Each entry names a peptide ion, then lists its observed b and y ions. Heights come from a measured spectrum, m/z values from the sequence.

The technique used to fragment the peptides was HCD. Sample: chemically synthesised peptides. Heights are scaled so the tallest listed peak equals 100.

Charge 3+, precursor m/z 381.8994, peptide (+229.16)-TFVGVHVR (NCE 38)
175.119 59 y1+
206.127 59 y3++
255.661 3 y4++
274.187 48 y2+
284.172 4 y5++
331.218 100 b1+
411.246 49 y3+
478.286 75 b2+
510.315 7 y4+
567.336 25 y5+
577.355 13 b3+
634.376 23 b4+
666.405 2 y6+
733.445 1 b5+

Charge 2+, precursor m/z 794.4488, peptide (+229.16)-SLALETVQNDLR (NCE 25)
175.119 10 y1+
288.203 100 y2+
317.202 10 b1+
403.230 2 y3+
430.286 11 b2+
501.323 14 b3+
517.273 3 y4+
614.407 11 b4+
645.331 3 y5+
743.450 14 b5+
844.498 7 b6+
845.448 11 y7+
943.566 9 b7+
974.490 9 y8+
1071.625 5 b8+
1087.574 9 y9+
1158.611 9 y10+
1185.668 1 b9+
1300.695 50 b10+
1413.779 4 b11+

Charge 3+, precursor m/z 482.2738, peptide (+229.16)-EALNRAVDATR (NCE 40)
175.119 79 y1+
276.167 7 y2+
347.204 100 y3+
359.213 31 b1+
394.722 3 y7++
407.243 21 b5++
430.250 70 b2+
442.761 6 b6++
462.231 38 y4+
492.295 7 b7++
508.286 2 y9++
543.334 36 b3+
543.804 15 y10++
549.809 88 b8++
561.299 21 y5+
585.327 11 b9++
632.336 29 y6+
635.851 8 b10++
657.377 15 b4+

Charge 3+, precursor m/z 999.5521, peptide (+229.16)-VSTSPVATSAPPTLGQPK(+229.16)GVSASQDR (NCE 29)
175.119 20 y1+
290.146 1 y2+
329.239 20 b1+
416.271 9 b2+
418.204 2 y3+
505.237 4 y4+
517.318 12 b3+
604.350 35 b4+
637.357 26 y10++
663.306 8 y6+
701.403 4 b5+
729.897 10 y12++
762.374 1 y7+
786.439 5 y13++
800.472 23 b6+
819.396 10 y8+
836.963 2 y14++
871.509 18 b7+
885.489 6 y15++
934.015 100 y16++
969.534 11 y17++
972.556 11 b8+
1013.050 7 y18++
1059.588 19 b9+
1063.574 8 y19++
1089.630 3 b18++
1099.092 7 y20++
1118.141 2 b19++
1130.625 52 b10+
1148.627 1 y21++
1167.675 3 b20++
1176.653 2 y9+
1197.153 15 y22++
1211.191 1 b21++
1227.678 1 b11+
1240.669 4 y23++
1246.710 1 b22++
1273.706 27 y10+
1291.193 3 y24++
1334.709 8 y25++
1401.765 3 y11+
1411.769 8 b25++
1425.779 1 b13+
1458.786 16 y12+
1538.863 1 b14+
1571.870 4 y13+
1595.884 2 b15+
1672.918 3 y14+
1723.943 2 b16+
1769.971 15 y15+
1867.023 21 y16+
1938.061 2 y17+

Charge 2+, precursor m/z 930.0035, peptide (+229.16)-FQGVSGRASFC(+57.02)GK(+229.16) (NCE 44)
376.276 38 y1+
377.239 100 b1+
433.297 40 y2+
505.297 76 b2+
562.319 83 b3+
593.328 39 y3+
661.387 57 b4+
740.396 20 y4+
748.419 25 b5+
805.441 12 b6+
827.428 26 y5+
898.465 20 y6+
961.542 14 b7+

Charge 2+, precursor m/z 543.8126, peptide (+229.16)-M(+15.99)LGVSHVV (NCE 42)
118.086 2 y1+
217.155 14 y2+
354.214 8 y3+
377.206 25 b1+
435.739 8 b6++
441.246 2 y4+
490.290 15 b2+
547.311 52 b3+
646.380 72 b4+
733.412 100 b5+
870.471 4 b6+

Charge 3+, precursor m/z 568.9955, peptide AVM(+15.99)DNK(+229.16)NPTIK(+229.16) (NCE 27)
171.113 7 b2+
318.148 8 b3+
344.234 59 y4++
376.276 50 y1+
401.255 5 y5++
433.175 5 b4+
452.742 30 b6++
489.360 41 y2+
509.763 46 b7++
579.884 13 y6++
590.407 23 y3+
608.813 8 b9++
636.906 7 y7++
665.355 7 b10++
687.460 100 y4+
694.419 29 y8++
767.937 17 y9++
801.503 18 y5+
1018.519 17 b7+

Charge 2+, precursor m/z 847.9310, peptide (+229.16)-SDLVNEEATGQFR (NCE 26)
175.119 27 y1+
317.202 19 b1+
322.187 4 y2+
432.229 100 b2+
507.267 9 y4+
545.313 32 b3+
608.315 7 y5+
644.382 46 b4+
679.352 38 y6+
758.425 17 b5+
808.395 30 y7+
887.467 28 b6+
937.437 12 y8+
1016.510 37 b7+
1051.480 37 y9+
1087.547 21 b8+
1150.549 25 y10+
1188.595 16 b9+
1245.616 6 b10+
1263.633 72 y11+
1373.675 15 b11+
1378.660 18 y12+
1520.743 17 b12+